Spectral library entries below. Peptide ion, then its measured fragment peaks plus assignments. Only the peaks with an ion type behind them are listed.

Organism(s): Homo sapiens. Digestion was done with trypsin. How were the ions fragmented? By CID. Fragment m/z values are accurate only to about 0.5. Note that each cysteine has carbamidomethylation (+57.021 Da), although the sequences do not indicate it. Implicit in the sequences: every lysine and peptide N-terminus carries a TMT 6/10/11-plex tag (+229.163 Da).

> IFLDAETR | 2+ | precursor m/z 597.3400
175.05 / 24 <y1+>; 259.12 / 48 <y2-NH3+>; 276.14 / 619 <y2+>; 315.27 / 60 <a1+>; 343.22 / 117 <b1+>; 476.14 / 849 <y4+>; 477.15 / 73 <y4+ iso1>; 490.31 / 94 <b2+>
575.38 / 56 <a3+>; 588.23 / 62 <parent-H2O++>; 591.18 / 31 <y5+>; 603.25 / 45 <b3+>; 704.17 / 45 <y6+>; 718.38 / 1000 <b4+>; 719.46 / 90 <b4+ iso1>; 789.47 / 121 <b5+>
851.30 / 222 <y7+>; 852.39 / 28 <y7+ iso1>; 890.42 / 59 <a6+>; 918.39 / 699 <b6+>; 919.56 / 93 <b6+ iso1>; 1001.57 / 15 <b7-H2O+>; 1019.66 / 68 <b7+>
Conf.: confident, 99%